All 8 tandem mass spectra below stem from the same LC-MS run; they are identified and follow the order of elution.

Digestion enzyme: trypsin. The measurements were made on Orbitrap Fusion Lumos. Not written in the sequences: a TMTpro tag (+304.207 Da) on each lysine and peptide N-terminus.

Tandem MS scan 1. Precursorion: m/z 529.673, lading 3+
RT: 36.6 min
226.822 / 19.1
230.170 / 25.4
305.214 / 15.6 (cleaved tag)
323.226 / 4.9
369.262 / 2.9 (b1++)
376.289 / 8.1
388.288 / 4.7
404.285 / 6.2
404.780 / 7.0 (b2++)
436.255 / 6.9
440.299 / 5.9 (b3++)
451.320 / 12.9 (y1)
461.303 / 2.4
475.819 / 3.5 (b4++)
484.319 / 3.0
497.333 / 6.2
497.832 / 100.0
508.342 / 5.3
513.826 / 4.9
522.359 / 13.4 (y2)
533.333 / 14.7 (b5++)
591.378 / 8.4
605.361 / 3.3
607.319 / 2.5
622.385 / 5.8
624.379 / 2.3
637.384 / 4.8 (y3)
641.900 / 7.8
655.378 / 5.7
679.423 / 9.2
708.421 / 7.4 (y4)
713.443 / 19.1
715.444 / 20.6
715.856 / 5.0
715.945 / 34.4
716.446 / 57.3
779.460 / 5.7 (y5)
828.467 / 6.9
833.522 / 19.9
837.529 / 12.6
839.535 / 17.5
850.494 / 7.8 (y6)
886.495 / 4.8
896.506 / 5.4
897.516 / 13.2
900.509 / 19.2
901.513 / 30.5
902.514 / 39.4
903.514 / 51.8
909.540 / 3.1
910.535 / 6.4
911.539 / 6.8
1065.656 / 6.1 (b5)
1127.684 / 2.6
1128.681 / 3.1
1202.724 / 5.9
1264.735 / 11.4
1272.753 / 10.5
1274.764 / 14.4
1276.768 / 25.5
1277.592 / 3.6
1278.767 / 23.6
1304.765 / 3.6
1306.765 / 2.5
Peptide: KAAADAK [probable, 90%]
Bonds covered: 6 of 6; Order taken from the database: none

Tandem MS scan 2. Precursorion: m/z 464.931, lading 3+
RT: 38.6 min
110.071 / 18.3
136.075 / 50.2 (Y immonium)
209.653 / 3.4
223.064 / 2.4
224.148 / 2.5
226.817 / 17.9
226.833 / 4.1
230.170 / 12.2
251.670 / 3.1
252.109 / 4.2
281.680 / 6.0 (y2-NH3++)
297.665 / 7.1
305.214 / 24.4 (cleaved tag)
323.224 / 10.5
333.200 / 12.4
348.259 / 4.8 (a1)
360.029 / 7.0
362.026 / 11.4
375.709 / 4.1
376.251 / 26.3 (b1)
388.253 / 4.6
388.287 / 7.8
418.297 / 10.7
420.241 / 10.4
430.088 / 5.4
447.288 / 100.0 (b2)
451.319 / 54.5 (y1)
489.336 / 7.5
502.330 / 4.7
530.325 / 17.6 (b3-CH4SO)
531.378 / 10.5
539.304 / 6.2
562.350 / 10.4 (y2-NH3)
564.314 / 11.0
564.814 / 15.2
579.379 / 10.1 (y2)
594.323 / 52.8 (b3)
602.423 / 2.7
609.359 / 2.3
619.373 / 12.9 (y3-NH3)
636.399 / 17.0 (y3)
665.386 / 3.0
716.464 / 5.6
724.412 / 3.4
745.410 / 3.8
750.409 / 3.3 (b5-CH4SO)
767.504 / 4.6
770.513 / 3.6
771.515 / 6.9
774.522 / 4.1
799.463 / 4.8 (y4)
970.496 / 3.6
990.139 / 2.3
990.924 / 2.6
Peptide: AAM[Oxidation]YGQK [secure, 99%]
Bonds covered: 6 of 6; Order taken from the database: none

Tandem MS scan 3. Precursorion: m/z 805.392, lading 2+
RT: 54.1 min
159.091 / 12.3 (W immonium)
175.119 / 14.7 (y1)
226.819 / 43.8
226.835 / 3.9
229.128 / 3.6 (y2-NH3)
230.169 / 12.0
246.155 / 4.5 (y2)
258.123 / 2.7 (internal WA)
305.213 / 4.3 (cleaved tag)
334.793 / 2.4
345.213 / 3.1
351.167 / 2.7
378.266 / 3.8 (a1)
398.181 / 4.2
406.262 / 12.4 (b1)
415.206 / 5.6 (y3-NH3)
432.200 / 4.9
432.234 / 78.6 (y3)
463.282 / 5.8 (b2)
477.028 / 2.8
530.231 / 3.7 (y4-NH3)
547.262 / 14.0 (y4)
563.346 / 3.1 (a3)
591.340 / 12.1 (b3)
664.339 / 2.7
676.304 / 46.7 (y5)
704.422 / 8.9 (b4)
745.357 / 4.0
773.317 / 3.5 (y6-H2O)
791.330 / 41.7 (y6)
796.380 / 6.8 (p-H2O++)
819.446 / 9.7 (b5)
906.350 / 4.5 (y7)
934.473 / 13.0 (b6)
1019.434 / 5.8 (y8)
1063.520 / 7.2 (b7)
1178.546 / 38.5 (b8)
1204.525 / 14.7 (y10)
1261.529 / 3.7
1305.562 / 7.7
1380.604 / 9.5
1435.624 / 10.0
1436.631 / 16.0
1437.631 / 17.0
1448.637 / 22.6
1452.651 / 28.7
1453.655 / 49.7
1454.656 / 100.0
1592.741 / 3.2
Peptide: TGQLDDEDWAR [secure, 99%]
Bonds covered: 10 of 10; Order taken from the database: none

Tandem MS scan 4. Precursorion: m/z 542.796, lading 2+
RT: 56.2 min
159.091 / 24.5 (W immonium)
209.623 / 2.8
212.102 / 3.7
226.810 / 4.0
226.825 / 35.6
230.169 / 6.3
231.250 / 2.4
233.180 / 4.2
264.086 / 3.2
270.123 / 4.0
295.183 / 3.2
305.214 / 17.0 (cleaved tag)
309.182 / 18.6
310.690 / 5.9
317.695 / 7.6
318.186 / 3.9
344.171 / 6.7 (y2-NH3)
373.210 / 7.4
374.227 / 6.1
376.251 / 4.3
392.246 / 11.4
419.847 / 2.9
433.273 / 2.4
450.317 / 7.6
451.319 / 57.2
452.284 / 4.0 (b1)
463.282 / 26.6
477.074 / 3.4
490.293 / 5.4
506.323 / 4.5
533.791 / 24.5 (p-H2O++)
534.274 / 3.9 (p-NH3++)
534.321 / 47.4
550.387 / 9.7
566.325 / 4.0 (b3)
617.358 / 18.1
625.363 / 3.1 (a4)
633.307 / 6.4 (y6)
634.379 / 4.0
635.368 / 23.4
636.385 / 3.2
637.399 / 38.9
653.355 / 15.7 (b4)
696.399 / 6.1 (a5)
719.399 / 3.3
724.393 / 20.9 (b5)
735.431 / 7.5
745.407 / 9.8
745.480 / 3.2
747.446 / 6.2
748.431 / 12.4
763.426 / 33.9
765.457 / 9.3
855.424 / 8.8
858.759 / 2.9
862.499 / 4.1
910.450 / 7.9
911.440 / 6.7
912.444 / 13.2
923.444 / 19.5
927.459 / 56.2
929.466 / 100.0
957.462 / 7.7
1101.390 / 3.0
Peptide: FGGSAWR [probable, 90%]
Bonds covered: 4 of 6; Order taken from the database: W6-R7

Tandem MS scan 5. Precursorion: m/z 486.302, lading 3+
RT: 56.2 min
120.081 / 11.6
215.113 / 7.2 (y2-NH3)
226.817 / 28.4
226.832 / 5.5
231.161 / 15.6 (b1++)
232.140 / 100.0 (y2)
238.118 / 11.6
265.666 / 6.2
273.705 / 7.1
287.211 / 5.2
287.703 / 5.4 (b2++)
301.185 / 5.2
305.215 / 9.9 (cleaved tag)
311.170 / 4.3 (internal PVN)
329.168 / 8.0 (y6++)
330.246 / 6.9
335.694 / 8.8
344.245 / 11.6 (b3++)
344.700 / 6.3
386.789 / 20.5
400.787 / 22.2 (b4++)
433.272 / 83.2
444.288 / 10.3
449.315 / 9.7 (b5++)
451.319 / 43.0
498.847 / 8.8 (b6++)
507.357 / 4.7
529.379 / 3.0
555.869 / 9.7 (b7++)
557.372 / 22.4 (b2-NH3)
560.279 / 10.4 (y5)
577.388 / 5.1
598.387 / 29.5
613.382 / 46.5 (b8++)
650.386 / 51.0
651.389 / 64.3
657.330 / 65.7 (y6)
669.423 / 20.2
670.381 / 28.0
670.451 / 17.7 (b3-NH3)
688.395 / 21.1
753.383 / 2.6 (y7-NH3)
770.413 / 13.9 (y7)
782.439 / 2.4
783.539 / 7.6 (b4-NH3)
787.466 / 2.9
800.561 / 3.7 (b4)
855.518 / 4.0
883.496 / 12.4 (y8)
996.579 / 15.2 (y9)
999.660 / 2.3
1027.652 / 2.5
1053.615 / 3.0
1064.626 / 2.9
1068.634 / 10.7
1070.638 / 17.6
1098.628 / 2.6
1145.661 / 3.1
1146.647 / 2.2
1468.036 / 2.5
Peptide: RIILPVNDGR [secure, 99%]
Bonds covered: 8 of 9; Order taken from the database: G9-R10

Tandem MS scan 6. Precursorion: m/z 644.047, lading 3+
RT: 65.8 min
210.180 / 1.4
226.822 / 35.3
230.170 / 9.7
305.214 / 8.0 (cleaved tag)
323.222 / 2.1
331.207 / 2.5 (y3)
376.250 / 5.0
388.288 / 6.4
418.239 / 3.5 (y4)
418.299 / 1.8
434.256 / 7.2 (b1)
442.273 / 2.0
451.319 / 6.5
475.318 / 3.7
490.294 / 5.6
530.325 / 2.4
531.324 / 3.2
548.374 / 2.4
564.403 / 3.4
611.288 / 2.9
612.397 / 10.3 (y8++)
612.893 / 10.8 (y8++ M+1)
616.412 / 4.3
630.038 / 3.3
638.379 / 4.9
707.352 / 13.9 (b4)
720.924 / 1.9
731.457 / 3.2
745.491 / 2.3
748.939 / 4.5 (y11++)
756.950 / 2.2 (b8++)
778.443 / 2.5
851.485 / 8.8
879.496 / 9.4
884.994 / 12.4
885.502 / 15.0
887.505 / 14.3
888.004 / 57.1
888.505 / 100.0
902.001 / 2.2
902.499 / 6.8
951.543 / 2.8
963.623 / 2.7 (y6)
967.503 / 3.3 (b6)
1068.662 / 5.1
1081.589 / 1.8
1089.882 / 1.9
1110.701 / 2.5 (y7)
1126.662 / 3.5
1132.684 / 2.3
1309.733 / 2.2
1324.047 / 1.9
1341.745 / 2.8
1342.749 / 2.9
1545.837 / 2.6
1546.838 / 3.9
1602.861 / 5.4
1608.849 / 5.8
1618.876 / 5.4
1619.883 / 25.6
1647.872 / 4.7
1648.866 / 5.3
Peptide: EGTDLFLKSGVR [probable, 90%]
Bonds covered: 6 of 11; Order taken from the database: G2-D4, L7-K8, G10-R12

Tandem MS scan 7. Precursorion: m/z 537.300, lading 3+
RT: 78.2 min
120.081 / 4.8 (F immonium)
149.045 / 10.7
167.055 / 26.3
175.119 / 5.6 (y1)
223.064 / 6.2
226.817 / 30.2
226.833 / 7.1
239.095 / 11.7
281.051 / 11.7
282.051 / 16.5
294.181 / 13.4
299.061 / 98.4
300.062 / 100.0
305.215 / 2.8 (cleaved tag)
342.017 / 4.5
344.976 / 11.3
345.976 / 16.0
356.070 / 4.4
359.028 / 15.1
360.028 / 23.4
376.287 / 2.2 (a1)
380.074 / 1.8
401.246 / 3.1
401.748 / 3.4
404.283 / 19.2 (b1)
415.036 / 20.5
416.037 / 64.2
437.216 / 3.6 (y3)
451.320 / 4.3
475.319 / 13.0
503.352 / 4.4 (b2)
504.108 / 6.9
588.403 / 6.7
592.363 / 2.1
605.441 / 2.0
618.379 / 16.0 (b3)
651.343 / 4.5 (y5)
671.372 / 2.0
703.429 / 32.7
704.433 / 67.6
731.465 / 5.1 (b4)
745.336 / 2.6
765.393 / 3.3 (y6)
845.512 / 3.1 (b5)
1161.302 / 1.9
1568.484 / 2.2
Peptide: VVDLNNLTFDR [probable, 90%]
Bonds covered: 8 of 10; Order taken from the database: L7-T8, F9-D10

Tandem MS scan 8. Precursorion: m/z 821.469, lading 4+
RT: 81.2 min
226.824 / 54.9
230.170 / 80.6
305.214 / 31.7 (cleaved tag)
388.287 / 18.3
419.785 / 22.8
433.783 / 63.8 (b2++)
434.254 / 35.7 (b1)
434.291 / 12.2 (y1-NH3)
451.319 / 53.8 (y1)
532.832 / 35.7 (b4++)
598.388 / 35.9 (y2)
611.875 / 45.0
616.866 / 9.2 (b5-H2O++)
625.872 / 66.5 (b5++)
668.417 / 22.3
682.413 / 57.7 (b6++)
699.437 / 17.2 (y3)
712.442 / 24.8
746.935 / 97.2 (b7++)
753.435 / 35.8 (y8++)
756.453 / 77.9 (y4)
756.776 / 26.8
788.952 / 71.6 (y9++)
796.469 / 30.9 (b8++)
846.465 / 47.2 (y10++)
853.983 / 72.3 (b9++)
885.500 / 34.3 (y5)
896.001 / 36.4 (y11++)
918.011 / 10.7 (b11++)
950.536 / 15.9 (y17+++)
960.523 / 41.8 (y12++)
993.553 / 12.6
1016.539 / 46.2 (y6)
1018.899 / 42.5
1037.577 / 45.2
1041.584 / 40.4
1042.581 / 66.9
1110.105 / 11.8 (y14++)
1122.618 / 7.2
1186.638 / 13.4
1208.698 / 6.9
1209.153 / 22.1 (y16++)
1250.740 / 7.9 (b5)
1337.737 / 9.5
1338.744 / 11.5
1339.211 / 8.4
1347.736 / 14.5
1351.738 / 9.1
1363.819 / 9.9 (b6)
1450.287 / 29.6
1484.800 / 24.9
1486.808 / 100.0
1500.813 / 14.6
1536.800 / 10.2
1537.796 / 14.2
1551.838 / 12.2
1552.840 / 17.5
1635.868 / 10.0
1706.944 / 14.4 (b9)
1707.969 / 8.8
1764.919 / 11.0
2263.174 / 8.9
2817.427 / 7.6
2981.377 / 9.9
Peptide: EKPTWLEVDAGKMEGTFK [secure, 99%]
Bonds covered: 16 of 17; Order taken from the database: P3-T4